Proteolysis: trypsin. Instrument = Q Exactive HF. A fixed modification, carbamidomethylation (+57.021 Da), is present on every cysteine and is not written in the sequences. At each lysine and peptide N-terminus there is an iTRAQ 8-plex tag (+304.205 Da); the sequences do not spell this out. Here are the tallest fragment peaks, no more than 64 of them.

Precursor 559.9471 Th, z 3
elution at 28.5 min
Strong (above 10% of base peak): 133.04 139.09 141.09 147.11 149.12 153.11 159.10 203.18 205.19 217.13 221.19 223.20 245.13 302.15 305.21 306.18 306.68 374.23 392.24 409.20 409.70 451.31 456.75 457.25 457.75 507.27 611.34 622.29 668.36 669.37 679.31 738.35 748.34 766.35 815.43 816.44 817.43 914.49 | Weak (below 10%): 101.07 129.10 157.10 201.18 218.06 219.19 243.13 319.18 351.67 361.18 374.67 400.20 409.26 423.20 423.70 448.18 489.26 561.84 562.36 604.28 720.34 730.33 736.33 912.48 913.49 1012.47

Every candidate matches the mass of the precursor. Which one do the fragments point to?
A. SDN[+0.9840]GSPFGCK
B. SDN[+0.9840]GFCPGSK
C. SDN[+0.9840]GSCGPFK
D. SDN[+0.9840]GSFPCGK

SDN[+0.9840]GSPFGCK, labeled A. Per candidate, the matched b and y ions number 12 for A, 5 for B, 8 for C and 9 for D.

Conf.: 0.99
Fragment assignments:
mz,ion
133.04,imm C(cam)
302.15,internal-PFG
306.18,y2++
392.24,b1
451.31,y1
456.75,y5++
489.26,b2-H2O
507.27,b2
604.28,b3-H2O
611.34,y2
622.29,b3
668.36,y3
679.31,b4
738.35,a5
748.34,b5-H2O
766.35,b5
815.43,y4
912.48,y5